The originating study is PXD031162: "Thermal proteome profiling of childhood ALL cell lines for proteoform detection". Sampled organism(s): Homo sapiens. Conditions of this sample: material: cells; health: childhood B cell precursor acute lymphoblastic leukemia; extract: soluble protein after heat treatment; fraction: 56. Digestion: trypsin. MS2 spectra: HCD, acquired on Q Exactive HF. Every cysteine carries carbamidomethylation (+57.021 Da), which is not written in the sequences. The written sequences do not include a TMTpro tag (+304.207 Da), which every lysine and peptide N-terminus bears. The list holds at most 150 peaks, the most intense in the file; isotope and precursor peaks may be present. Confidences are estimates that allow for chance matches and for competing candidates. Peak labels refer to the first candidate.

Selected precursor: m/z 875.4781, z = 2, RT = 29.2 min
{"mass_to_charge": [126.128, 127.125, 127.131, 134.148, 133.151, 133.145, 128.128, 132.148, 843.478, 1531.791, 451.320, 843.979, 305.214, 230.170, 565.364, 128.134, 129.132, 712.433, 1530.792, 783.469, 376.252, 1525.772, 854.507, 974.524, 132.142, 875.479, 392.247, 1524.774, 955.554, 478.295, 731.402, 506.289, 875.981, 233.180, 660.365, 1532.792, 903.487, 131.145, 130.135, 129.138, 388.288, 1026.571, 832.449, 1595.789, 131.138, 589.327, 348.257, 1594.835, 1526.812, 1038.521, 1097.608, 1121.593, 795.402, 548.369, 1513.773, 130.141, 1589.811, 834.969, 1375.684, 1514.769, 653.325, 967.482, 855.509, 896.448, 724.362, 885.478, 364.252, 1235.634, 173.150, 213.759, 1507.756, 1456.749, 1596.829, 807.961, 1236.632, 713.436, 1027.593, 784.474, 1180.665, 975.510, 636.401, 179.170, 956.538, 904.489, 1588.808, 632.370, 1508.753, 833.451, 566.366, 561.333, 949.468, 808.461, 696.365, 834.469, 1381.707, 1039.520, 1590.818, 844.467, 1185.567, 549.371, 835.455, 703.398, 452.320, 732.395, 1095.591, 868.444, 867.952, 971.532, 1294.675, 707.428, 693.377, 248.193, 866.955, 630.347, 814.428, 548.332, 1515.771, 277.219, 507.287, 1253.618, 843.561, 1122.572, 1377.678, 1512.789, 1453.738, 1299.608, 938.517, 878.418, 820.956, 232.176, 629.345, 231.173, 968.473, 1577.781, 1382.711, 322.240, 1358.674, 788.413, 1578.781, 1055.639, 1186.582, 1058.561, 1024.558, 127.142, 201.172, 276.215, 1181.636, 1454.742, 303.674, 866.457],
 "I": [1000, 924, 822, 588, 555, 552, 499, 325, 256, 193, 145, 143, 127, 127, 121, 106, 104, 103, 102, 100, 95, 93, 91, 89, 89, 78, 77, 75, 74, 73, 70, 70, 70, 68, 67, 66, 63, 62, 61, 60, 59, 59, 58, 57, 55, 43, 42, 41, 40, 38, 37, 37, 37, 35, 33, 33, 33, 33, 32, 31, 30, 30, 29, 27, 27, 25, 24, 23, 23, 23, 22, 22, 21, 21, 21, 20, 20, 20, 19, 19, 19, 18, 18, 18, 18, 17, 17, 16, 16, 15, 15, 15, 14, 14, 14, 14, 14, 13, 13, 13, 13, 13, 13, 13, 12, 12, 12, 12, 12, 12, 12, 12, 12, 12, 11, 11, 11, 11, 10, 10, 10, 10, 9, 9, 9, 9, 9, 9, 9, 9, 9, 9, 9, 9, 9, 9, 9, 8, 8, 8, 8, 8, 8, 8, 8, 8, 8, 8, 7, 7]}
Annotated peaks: [(126.13, "reporter"), (127.13, "reporter"), (127.13, "reporter"), (134.15, "reporter"), (133.15, "reporter"), (133.15, "reporter"), (128.13, "reporter"), (132.15, "reporter"), (843.48, "precursor-CH4SO(2+)"), (451.32, "y1"), (843.98, "precursor-CH4SO(2+) M+1"), (305.21, "tag ion"), (565.36, "y2"), (128.13, "reporter"), (129.13, "reporter"), (712.43, "y3"), (783.47, "y4"), (854.51, "y5"), (974.52, "b8-CH4SO"), (132.14, "reporter"), (875.48, "precursor(2+)"), (392.25, "b1"), (955.55, "y6"), (478.30, "a2"), (731.40, "b5-CH4SO"), (506.29, "b2"), (875.98, "precursor(2+) M+1"), (660.37, "b4-CH4SO"), (903.49, "b7-CH4SO"), (131.15, "reporter"), (130.14, "reporter"), (129.14, "reporter"), (832.45, "b6-CH4SO"), (131.14, "reporter"), (589.33, "b3-CH4SO"), (1038.52, "b8"), (1121.59, "b9-CH4SO"), (795.40, "b5"), (130.14, "reporter"), (653.33, "b3"), (967.48, "b7"), (855.51, "y5 M+1"), (896.45, "b6"), (724.36, "b4"), (364.25, "a1"), (1235.63, "b10-CH4SO"), (1236.63, "b10-CH4SO M+1"), (713.44, "y3 M+1"), (784.47, "y4 M+1"), (1180.67, "y9-CH4SO"), (904.49, "b7-CH4SO M+1"), (833.45, "b6-CH4SO M+1"), (566.37, "y2 M+1"), (949.47, "b7-H2O"), (696.37, "a4"), (1039.52, "b8 M+1"), (452.32, "y1 M+1"), (548.33, "y2-NH3")]
Matches:
1) SNM[Oxidation]AATAAFNK (near certain, 99%)
Molecular formula: C63[13C]14H126N16[15N]4O23S
Share of listed intensity explained: 79%
Bond coverage: 10 of 10
Taxon: Homo sapiens
Precursor neutral mass: 1748.942 Da
Stretches of unproven order: none